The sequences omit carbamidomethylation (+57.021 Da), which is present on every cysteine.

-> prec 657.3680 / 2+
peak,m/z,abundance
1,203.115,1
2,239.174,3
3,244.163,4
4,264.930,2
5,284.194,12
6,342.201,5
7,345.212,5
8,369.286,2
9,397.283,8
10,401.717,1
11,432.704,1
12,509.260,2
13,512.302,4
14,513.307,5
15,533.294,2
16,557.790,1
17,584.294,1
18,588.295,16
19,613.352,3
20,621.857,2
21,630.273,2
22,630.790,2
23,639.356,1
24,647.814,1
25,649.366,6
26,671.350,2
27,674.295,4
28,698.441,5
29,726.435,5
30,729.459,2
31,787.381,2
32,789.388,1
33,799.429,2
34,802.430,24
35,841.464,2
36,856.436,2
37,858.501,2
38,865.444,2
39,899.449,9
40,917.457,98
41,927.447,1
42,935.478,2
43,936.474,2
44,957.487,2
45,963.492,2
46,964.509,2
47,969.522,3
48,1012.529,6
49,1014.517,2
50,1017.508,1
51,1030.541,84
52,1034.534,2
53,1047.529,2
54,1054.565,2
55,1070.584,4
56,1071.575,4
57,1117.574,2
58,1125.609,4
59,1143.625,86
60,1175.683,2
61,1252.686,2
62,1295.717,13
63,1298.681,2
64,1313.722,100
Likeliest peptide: AVLIDK[hydroxyisobutyryl]DQTPK (confidence 0.90)
Modifications: hydroxyisobutyrylation on K6; Calculated monoisotopic mass: 1312.7238 Da; Precursor error: -1.8 ppm; Species: Mus musculus; Order not shown by the fragments: P10-K11
Peak labels: 244.163 -> y2 | 284.194 -> b3 | 342.201 -> int(LID) | 345.212 -> y3 | 369.286 -> a4 | 397.283 -> b4 | 401.717 -> y6++ | 512.302 -> b5 | 588.295 -> y5 | 621.857 -> y10++ | 698.441 -> a6 | 726.435 -> b6 | 802.430 -> y6 | 841.464 -> b7 | 899.449 -> y7-H2O | 917.457 -> y7 | 969.522 -> b8 | 1012.529 -> y8-H2O | 1030.541 -> y8 | 1070.584 -> b9 | 1125.609 -> y9-H2O | 1143.625 -> y9 | 1313.722 -> p

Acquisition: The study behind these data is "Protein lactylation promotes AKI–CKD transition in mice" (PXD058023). Sample: Mus musculus. Digestion: trypsin. Data acquired on timsTOF Pro. Multiply charged fragments may be listed at their singly charged m/z, since the data were charge-deconvoluted.